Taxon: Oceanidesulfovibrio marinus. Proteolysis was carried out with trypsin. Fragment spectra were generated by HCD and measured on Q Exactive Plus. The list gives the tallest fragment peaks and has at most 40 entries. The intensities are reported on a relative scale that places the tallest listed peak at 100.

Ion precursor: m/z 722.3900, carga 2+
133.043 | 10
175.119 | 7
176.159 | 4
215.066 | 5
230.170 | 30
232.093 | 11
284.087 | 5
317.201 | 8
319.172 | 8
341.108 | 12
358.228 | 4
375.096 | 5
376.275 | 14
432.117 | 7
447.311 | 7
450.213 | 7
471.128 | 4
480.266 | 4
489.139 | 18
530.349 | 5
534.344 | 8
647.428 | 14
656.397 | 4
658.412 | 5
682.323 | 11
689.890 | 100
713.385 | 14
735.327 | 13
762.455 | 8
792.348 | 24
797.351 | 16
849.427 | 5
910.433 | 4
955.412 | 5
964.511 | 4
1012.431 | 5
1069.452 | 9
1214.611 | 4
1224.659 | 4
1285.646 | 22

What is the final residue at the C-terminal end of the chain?
K, that is, lysine.

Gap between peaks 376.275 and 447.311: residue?
The gap is 71.036, which matches alanine (A), residue mass 71.037.

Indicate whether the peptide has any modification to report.
Yes, it carries a TMT 6/10/11-plex tag on the N-terminus and a TMT 6/10/11-plex tag on K9.

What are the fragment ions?
tag ion 230.170, b1 317.201, y1 376.275, y2 447.311, b2 480.266, y3 534.344, y4 647.428, b4 682.323, precursor-H2O++ 713.385, y5 762.455, b5 797.351, b6 910.433, y7 964.511

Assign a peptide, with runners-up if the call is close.
(+229.16)-SYSDDISAK(+229.16)
Probability: 0.99
Runners-up: none close

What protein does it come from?
Methyl-accepting chemotaxis protein (E8L03_11560, A0ABX6NH34), residues 216 to 224; the same sequence is also encoded elsewhere (other genes: 1).

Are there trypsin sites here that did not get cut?
The peptide contains none.

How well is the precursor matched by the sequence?
The expected m/z is 722.3902, making the error -0.3 ppm.

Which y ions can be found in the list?
y1, y2, y3, y4, y5 and y7.